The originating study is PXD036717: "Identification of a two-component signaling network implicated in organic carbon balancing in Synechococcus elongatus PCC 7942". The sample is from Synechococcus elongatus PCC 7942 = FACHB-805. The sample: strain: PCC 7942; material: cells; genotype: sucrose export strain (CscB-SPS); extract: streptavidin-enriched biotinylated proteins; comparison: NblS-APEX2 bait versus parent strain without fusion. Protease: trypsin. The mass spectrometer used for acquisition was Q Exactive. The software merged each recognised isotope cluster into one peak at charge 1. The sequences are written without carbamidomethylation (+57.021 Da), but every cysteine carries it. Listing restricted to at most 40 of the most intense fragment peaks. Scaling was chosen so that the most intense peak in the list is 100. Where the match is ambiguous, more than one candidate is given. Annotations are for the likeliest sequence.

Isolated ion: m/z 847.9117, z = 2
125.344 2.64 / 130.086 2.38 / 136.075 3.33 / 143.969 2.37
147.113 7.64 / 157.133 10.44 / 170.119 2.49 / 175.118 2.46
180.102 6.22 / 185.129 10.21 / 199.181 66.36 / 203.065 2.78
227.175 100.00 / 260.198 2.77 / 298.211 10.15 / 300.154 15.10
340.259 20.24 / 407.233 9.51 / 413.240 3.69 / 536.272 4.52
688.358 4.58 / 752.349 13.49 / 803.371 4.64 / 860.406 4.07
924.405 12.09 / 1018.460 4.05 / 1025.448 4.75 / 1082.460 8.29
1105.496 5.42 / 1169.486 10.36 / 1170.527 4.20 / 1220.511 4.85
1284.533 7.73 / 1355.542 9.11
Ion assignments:
147.113 y1 +K
260.198 y2 +L
407.233 y3 +M[Oxidation]
536.272 y4 +E
752.349 y6 +SE
924.405 y8 +GN[Deamidated]
1025.448 y9 +T
1082.460 y10 +G
1169.486 y11 +S
1284.533 y12 +D
1355.542 y13 +A
227.175 b2 +IL
340.259 b3 +L
130.086 y1-NH3
1105.496 y11-CH4SO
199.181 a2
157.133 int LA-CO
185.129 int LA
203.065 int DS
298.211 int LLA
300.154 int LAD
413.240 int LLAD
Best candidate: ILLADSGTGN[Deamidated]SEEM[Oxidation]LK
Estimated confidence: 98%
Also possible: none found
PTMs: deamidation on N10 and oxidation on M14; Elemental formula: C70H119N17O29S; Explained intensity: 88%; Order taken from the database: G9-N10, S11-E12